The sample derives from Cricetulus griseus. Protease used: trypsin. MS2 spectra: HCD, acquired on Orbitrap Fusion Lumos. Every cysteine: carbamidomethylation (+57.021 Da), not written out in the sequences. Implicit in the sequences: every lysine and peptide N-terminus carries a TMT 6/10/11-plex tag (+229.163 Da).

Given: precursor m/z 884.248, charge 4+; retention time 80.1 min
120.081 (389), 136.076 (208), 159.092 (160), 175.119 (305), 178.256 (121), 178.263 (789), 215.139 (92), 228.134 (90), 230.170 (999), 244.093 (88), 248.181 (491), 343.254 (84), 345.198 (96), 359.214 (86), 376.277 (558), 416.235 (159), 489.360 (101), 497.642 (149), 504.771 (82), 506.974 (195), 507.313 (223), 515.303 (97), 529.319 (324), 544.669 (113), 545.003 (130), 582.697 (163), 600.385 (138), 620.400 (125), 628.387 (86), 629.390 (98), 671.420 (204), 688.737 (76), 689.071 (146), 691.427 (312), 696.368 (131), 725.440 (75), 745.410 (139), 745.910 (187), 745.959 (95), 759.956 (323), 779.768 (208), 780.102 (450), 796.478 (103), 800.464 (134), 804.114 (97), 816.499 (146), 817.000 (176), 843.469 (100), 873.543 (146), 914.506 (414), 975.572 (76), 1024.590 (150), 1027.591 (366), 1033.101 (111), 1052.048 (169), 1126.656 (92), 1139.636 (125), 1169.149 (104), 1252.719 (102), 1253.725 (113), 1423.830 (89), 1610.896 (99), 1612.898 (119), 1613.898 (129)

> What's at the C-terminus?
R (arginine).

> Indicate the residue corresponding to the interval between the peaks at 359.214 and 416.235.
Delta = 57.021; match: glycine (G) (residue mass 57.021).

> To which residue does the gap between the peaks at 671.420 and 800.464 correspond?
A difference of 129.044 is observed; it matches glutamate (E), residue mass 129.043.

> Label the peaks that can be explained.
120.081 is immonium F, 175.119 is y1, 230.170 is tag ion, 244.093 is internal GDA, 359.214 is b1, 416.235 is b2, 506.974 is b10+++, 507.313 is b10+++ isotope, 529.319 is b3, 544.669 is b11+++, 545.003 is b11+++ isotope, 600.385 is y5, 671.420 is y6, 688.737 is b15+++, 689.071 is b15+++ isotope, 691.427 is b9++, 725.440 is b5, 759.956 is b10++, 779.768 is b18+++, 780.102 is b18+++ isotope, 796.478 is b6, 800.464 is y7, 816.499 is b11++, 817.000 is b11++ isotope, 914.506 is y8, 1024.590 is b8, 1027.591 is y9, 1126.656 is y10, 1169.149 is b18++

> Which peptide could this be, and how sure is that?
EGLPVALDKHILGFDTGDAVLNEAAQILR, 99%

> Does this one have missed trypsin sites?
1 altogether: after K9.

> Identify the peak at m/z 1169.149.
What appears at m/z 1169.149 is b18++, namely the first 18 residues (EGLPVALDKHILGFDTGD), charge 2+.

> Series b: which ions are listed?
b1, b2, b3, b5, b6, b8, b9, b10, b11, b15 and b18.